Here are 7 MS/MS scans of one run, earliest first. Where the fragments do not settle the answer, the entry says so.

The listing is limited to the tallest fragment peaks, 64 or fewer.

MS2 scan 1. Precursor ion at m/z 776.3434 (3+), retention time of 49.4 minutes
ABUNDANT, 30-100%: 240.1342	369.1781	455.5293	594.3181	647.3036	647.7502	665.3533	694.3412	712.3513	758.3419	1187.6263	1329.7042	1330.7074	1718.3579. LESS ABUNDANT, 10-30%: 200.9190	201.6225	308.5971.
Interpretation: no confident match

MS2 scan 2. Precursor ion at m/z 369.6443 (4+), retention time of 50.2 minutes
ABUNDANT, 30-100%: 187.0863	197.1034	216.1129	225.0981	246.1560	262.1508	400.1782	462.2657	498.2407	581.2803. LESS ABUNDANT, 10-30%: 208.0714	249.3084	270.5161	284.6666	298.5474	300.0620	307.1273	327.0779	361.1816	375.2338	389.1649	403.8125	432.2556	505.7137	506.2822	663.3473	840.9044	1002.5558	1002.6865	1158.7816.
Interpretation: none found

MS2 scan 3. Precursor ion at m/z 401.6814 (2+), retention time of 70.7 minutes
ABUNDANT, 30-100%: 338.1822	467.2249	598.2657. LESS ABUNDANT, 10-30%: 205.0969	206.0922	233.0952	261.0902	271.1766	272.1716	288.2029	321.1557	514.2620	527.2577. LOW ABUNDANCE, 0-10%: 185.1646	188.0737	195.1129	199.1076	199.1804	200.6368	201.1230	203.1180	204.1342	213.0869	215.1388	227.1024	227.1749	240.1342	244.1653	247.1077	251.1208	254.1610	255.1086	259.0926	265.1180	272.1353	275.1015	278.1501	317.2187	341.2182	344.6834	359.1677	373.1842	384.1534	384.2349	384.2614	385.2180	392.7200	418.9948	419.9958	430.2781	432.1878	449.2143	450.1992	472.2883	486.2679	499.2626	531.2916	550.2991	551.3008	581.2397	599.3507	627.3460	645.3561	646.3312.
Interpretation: not identified

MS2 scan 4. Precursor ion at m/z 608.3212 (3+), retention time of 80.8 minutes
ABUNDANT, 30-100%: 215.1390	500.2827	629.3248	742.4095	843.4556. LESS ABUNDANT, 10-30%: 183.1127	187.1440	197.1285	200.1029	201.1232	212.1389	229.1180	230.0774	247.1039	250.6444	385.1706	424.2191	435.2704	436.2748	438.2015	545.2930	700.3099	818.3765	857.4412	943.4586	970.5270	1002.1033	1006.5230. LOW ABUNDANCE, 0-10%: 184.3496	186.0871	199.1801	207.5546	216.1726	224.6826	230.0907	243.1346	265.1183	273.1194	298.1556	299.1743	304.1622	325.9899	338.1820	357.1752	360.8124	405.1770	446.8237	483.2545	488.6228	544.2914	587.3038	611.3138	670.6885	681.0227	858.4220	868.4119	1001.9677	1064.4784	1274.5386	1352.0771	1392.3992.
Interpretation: no peptide assigned
Part of the spectrum fits: WKSSGQGSYTIEPVER (3+), giving y2 304.1622, y4 500.2827, y5 629.3248, y6 742.4095, b8 818.3765, y7 843.4556, y8 1006.5230

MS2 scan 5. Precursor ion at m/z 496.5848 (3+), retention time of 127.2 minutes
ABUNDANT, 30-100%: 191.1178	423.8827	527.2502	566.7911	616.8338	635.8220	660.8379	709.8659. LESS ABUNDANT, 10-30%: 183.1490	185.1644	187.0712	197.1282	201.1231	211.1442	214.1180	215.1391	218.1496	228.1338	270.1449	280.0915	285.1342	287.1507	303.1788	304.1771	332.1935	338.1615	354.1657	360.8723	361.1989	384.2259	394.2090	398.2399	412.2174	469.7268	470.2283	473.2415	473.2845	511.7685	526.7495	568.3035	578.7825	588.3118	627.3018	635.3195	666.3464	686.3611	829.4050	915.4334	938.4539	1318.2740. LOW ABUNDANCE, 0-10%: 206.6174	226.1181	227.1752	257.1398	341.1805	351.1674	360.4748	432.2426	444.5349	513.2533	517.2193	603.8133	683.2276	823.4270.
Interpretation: no confident match

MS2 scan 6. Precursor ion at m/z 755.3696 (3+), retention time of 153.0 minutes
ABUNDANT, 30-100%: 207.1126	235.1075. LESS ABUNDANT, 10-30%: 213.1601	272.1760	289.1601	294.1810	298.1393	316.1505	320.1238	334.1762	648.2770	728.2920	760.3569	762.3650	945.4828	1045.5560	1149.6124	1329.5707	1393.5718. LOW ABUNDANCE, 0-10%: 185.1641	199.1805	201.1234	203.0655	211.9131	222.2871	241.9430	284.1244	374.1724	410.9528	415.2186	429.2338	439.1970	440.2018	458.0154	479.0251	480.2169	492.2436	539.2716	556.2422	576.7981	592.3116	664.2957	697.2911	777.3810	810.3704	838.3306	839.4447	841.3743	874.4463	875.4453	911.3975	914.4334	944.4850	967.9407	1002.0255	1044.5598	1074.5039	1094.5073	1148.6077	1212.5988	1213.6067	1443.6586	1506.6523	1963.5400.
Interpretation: unassigned

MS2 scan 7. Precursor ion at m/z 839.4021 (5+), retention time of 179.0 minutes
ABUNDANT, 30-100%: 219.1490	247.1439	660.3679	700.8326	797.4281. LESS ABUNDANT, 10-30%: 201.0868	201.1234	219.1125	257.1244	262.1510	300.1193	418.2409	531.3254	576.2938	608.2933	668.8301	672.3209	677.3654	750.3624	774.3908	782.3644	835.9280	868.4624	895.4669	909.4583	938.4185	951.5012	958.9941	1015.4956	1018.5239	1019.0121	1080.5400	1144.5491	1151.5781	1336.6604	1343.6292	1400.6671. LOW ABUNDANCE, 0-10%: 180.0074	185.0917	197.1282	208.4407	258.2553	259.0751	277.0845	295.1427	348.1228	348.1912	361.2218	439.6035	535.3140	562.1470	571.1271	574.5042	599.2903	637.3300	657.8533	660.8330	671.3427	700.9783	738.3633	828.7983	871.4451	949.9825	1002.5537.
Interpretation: no confident match
Part of the spectrum fits: FVTTDPVSAHELHLLQQFFAAEM[+15.9949]YGGAAEM[+15.9949]AHELGVSR (5+), giving b2 247.1439, y2 262.1510, b3 348.1912, y3 361.2218, y4 418.2409, y5 531.3254, y6 660.3679, y7 797.4281, y8 868.4624, y9 1015.4956, y10 1144.5491, y13 1343.6292, y14 1400.6671

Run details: This one is from Chlorobaculum tepidum TLS. Experimental condition: material: whole cell lysate; time: 40 hours post incubation. Proteins were cut into peptides with trypsin. Method used for fragmentation: HCD.